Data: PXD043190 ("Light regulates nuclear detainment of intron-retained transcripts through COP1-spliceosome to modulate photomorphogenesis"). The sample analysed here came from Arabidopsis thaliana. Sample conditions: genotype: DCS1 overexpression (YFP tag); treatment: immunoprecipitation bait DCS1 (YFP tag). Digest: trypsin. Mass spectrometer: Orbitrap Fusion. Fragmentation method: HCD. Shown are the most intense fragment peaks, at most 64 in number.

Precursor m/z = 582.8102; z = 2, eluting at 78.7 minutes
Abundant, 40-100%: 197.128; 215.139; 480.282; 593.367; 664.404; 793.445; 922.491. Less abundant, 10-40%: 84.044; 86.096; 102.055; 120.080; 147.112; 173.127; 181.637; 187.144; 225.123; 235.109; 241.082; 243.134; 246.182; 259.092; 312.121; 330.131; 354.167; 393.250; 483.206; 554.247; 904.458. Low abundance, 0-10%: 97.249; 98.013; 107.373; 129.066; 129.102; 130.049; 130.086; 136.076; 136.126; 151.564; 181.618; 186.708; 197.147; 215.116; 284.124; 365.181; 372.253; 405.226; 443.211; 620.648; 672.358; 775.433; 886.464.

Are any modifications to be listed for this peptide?
No, nothing to report.

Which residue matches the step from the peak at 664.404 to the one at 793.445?
Taking the difference yields 129.041, in agreement with glutamate (E), residue mass 129.043.

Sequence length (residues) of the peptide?
Peptide length = 10 residues.

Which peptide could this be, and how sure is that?
ELEEAISFVK 99%

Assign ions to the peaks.
| m/z | ion |
|---|---|
| 215.139 | a(2) |
| 480.282 | y(4) |
| 922.491 | y(8) |
| 793.445 | y(7) |
| 664.404 | y(6) |
| 593.367 | y(5) |
| 225.123 | b(2)-H2O |
| 102.055 | a(1) |
| 259.092 | internal-EE |
| 393.250 | y(3) |
| 86.096 | immonium L/I |
| 354.167 | b(3)-H2O |
| 241.082 | internal-EE-H2O |
| 243.134 | b(2) |
| 147.112 | y(1) |
| 246.182 | y(2) |
| 483.206 | b(4)-H2O |
| 330.131 | internal-EEA |
| 312.121 | internal-EEA-H2O |
| 235.109 | internal-SF |
| 120.080 | immonium F |
| 554.247 | b(5)-H2O |
| 84.044 | immonium E-H2O |
| 775.433 | y(7)-H2O |
| 130.086 | y(1)-NH3 |
| 129.102 | y(1)-H2O |
| 443.211 | internal-LEEA |